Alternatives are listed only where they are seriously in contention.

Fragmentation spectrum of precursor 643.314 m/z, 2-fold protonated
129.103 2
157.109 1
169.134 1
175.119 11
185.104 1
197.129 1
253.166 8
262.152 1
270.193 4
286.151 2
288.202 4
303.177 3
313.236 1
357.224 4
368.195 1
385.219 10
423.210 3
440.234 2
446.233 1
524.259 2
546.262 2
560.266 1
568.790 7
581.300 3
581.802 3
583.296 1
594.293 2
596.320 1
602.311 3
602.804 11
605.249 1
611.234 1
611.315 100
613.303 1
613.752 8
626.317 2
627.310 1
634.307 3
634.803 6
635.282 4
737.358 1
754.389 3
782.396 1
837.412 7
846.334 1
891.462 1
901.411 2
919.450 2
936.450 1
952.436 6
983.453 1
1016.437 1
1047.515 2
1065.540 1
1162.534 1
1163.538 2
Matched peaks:
157.109 y1-18
175.119 y1
253.166 b2-17
270.193 b2
286.151 y2-17
303.177 y2
357.224 a3
368.195 b3-17
385.219 b3
423.210 y3-17
440.234 y3
596.320 b5-64
611.315 parent-64^2+
626.317 y4
634.307 parent-18^2+
634.803 parent-17^2+
782.396 b6-64
837.412 y6-64
901.411 y6
919.450 b7-64
952.436 y7-64
983.453 b7
1016.437 y7
1047.515 b8-64
Candidate: IRDM(+15.99)QWHQR (confidence 0.99)
Mods: oxidation on M4; Explained intensity: 71%; Backbone bonds with an ion: 6 of 8; Organism: Homo sapiens; Residues the ladder does not order: I1-R2, M4-Q5

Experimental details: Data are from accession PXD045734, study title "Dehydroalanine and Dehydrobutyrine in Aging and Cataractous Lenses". Origin (species): Homo sapiens. The study quantifies dehydroalanine and dehydrobutyrine modifications on human lens proteins as a function of donor age and age-related nuclear cataract. Lenses from donors of different age groups, with or without cataract, were dissected into regions and fractionated by solubility before label-free proteomics. The sample: material: lens fiber cells; extract: urea-insoluble fraction. Proteolytic enzyme: trypsin. Instrument and fragmentation method: Q Exactive, HCD.